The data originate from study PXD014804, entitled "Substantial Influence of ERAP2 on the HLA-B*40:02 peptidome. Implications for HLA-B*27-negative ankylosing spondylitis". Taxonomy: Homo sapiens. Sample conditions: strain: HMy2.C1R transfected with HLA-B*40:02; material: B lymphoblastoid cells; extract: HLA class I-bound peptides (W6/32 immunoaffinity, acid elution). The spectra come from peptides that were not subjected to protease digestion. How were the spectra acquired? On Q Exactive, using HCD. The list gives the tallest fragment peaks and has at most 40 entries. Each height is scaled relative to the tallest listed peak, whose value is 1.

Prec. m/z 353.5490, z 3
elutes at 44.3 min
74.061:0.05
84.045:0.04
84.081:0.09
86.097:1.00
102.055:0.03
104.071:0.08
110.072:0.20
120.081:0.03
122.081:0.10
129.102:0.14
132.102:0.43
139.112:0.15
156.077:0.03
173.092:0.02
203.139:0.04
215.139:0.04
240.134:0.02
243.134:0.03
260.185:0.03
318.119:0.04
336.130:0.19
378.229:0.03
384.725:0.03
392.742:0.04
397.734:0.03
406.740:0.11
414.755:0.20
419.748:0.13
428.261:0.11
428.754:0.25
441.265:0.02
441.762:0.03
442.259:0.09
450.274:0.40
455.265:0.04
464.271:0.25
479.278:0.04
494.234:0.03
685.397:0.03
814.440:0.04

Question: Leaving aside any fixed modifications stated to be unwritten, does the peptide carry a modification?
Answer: No, there is none to report.

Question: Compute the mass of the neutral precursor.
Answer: 1057.625 Da. Working: subtract the proton mass 1.00728 from the m/z, then multiply by 3.

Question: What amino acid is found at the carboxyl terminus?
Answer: L/I, leucine or isoleucine.

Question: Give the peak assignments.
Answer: 132.102 y(1)+ +L | 203.139 y(2)+ +A | 378.229 b(6)++ | 428.754 b(7)++ +T | 464.271 b(8)++ +A | 419.748 b(7)-H2O++ | 455.265 b(8)-H2O++ | 173.092 int. TA | 74.061 imm(T) | 84.045 imm(E-H2O) | 86.097 imm(L/I) | 102.055 imm(E)

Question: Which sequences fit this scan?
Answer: RERLVTTAL [very strong, 99%]

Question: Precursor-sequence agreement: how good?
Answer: With a calculated m/z of 353.5487, the error comes to +0.7 ppm.

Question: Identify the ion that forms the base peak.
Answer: m/z 86.097 is assigned as imm(L/I), that is, the immonium ion of leucine or isoleucine.

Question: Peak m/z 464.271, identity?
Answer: The signal at m/z 464.271 is annotated b(8)++: the first 8 residues (RERLVTTA), charge 2+.